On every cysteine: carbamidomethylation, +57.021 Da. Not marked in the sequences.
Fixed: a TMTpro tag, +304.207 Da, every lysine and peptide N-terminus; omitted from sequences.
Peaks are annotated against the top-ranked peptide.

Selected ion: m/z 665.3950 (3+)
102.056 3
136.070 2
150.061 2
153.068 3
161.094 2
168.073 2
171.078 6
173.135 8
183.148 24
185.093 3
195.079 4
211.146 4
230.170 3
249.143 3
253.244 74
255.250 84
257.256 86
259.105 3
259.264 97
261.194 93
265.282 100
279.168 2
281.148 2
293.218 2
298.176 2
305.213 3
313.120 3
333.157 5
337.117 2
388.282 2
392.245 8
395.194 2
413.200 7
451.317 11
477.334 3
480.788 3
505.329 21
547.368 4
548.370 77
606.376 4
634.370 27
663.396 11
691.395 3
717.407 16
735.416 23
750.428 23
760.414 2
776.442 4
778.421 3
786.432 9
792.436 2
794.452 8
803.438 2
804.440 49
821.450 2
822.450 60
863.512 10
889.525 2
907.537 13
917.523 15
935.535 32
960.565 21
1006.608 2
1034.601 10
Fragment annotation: 102.056 [E immonium], 298.176 [int PLS], 305.213 [cleaved tag], 392.245 [b1], 413.200 [int PLSD], 451.317 [y1], 477.334 [a2], 480.788 [y6++], 505.329 [b2], 548.370 [y2], 606.376 [a3], 634.370 [b3], 663.396 [y3], 717.407 [b4-H2O], 735.416 [b4], 750.428 [y4], 794.452 [a5], 804.440 [b5-H2O], 822.450 [b5], 863.512 [y5], 907.537 [a6], 917.523 [b6-H2O], 935.535 [b6], 960.565 [y6], 1006.608 [a7], 1034.601 [b7]
Proposed sequence: SLETSLVPLSDPK [very strong, 99%]
Molecular formula: C77[13C]14H154N16[15N]4O28
Calculated mass: 1993.1593 Da
Precursor mass error: +2.0 ppm
Share of listed intensity explained: 41%
Cleavages seen: 12 of 12
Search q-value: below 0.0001
Precursor neutral mass: 1993.163 Da

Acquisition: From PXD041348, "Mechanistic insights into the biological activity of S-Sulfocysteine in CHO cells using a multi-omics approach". The specimen is from Cricetulus griseus. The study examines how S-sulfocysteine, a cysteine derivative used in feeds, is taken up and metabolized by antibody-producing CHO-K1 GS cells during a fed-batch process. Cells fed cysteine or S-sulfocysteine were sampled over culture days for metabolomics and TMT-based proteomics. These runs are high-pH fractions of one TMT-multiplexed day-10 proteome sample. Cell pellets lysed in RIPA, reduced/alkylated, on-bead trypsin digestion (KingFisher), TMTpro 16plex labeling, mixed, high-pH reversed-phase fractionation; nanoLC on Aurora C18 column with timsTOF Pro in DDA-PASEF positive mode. Recorded for this sample: run type: fraction series; strain: CHO-K1 GS; material: cells; extract: tryptic peptides, high pH reversed-phase fraction; fraction: fraction 3. Proteolysis was carried out with trypsin. The mass spectrometer used for acquisition was timsTOF Pro.